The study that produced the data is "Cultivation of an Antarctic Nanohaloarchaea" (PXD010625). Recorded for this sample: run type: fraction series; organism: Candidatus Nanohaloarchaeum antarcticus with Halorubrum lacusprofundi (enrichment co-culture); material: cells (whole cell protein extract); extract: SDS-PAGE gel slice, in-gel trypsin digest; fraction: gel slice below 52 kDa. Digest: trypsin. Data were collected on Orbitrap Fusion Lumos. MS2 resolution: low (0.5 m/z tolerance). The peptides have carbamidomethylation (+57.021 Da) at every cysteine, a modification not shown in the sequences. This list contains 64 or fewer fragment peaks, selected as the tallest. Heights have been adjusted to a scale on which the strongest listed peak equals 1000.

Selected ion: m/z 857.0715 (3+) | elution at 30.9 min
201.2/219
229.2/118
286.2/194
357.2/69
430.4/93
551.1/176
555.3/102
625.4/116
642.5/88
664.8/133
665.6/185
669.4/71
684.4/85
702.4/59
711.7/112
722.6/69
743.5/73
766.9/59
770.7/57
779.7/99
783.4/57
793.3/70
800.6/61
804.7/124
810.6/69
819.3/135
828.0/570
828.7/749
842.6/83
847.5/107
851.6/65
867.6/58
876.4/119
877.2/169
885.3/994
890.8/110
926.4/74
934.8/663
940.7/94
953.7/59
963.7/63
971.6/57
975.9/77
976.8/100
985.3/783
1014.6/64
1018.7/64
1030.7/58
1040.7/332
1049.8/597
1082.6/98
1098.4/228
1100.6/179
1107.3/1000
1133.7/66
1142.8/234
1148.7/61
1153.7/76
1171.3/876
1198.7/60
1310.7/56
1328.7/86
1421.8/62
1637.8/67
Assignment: DLGADETVNPNDLDEETVPDRVR
Estimated confidence: firm, 99%
Modifications: none | Theoretical neutral mass: 2568.1940 Da | Precursor error: -0.5 ppm | Bond coverage: 17 of 22 | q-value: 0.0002
Ions assigned:
ion	m/z
a(2)	201.2
b(2)	229.2
b(3)	286.2
b(4)	357.2
y(3)	430.4
y(9)(2+)	551.1
y(5)-NH3	625.4
y(5)	642.5
y(11)(2+)	664.8
b(7)-H2O	684.4
b(7)	702.4
y(12)(2+)	722.6
y(13)(2+)	779.7
b(8)-H2O	783.4
y(14)(2+)	828.0
y(7)	842.6
y(15)-H2O(2+) or y(15)-NH3(2+)	876.4
y(15)(2+)	885.3
y(16)(2+)	934.8
y(8)-H2O	953.7
y(8)	971.6
y(17)-H2O(2+)	975.9
y(17)(2+)	985.3
y(18)-H2O(2+)	1040.7
y(18)(2+)	1049.8
y(9)-H2O	1082.6
y(9)	1100.6
y(19)(2+)	1107.3
y(20)-H2O(2+)	1133.7
y(20)(2+)	1142.8
b(21)(2+)	1148.7
y(21)(2+)	1171.3
y(11)-H2O	1310.7
y(11)	1328.7
y(14)-NH3	1637.8